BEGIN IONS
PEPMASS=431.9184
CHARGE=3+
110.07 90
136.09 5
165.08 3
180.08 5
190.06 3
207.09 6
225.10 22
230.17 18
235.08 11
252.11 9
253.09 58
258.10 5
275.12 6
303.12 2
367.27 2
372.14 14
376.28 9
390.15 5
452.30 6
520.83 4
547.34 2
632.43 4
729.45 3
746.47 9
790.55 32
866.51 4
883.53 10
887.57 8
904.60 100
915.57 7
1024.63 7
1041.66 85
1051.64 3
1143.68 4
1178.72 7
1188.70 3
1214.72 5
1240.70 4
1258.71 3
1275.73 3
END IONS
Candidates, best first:
* DHHNGK[TMT6plex]K[TMT6plex], probability 99%
Formula: C50[13C]8H94N16[15N]2O15
Monoisotopic mass: 1292.7355 Da
Error: -1.7 ppm
Backbone bonds with an ion: 6 of 6
Species: Staphylococcus aureus
Observed mass: 1292.733 Da
Annotated peaks: {"y1+": 376.28, "y2++": 367.27, "y3+": 790.55, "y4+": 904.60, "y5+": 1041.66, "y6+": 1178.72, "b2+": 253.09, "b3+": 390.15, "y4-NH3+": 887.57, "y5-NH3+": 1024.63, "b2-H2O+": 235.08, "b3-H2O+": 372.14, "a2+": 225.10, "int. HN": 252.11, "int. HH": 275.12, "immonium H": 110.07, "whole tag": 230.17}

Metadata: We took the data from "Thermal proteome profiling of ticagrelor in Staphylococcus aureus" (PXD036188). Sample origin: Staphylococcus aureus. Sample conditions: tmt mix: ticagrelor doses and temperatures (2D thermal proteome profiling). Enzyme: trypsin. The instrument in this experiment was Q Exactive.